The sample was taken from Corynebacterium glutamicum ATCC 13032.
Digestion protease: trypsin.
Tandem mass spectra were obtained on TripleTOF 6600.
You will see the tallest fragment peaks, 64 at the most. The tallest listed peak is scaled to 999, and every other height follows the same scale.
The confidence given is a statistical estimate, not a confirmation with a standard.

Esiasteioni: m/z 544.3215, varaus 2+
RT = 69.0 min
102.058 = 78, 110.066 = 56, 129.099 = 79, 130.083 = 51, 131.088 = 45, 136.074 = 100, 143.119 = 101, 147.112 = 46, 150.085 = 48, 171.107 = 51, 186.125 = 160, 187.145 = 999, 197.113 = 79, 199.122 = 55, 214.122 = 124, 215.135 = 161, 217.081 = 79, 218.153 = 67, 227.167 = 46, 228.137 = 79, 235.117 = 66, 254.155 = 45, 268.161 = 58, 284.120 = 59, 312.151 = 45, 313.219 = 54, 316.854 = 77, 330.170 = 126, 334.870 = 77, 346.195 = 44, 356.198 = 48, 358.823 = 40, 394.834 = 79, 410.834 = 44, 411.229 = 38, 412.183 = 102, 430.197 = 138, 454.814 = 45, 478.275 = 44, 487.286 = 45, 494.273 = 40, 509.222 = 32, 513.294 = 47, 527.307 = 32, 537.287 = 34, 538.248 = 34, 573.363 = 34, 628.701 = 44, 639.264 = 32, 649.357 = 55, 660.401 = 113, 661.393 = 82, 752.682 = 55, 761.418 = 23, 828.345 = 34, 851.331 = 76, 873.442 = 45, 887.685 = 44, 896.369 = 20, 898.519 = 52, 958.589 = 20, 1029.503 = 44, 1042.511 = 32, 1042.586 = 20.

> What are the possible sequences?
TINVSELLAK
Posterior probability: 0.98
Could also be: nothing close

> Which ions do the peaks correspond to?
147.112 y1, 218.153 y2, 573.363 y5, 660.401 y6, 215.135 b2, 312.151 b3-NH3, 411.229 b4-NH3, 187.145 a2, 330.170 int(SEL), 430.197 int(NVSE)